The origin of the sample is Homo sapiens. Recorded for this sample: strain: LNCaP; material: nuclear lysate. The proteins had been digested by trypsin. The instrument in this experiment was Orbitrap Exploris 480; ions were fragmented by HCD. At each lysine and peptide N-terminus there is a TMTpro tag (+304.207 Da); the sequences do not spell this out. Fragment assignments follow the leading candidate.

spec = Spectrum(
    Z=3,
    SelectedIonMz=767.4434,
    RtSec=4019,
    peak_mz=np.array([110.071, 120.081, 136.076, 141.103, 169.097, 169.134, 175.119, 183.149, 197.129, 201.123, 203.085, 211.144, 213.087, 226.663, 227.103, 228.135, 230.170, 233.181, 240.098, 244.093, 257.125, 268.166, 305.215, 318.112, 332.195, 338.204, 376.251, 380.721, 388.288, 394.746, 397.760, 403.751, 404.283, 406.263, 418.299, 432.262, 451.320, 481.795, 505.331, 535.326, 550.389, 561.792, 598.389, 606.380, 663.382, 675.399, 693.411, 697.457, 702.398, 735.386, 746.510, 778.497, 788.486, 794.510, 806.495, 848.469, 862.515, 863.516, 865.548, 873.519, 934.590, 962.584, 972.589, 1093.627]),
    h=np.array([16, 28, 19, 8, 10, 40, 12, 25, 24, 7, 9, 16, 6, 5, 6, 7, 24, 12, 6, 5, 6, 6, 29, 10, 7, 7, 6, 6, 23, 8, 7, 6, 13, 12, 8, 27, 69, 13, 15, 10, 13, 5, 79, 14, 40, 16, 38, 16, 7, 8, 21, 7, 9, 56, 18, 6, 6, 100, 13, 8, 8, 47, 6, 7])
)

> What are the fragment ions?
imm. F (120.08), int AP-CO (141.10), int AP (169.10), int PV-CO (169.13), int PV (197.13), int VT (201.12), int MA (203.09), int GVA (228.14), int ADG (244.09), int VAP (268.17), intact tag (305.22), int MAD (318.11), y4++ (397.76), b1 (406.26), y1 (451.32), b2 (505.33), y2 (598.39), b3 (606.38), b4-H2O (675.40), b4 (693.41), y3 (697.46), a5 (778.50), b5-H2O (788.49), y4 (794.51), b5 (806.50), b6 (863.52), y5 (865.55), a7 (934.59), b7 (962.58), b8 (1093.63)

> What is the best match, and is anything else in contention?
TVTSLGVMADGVAPVFK (confidence 99%)

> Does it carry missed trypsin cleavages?
Zero missed sites.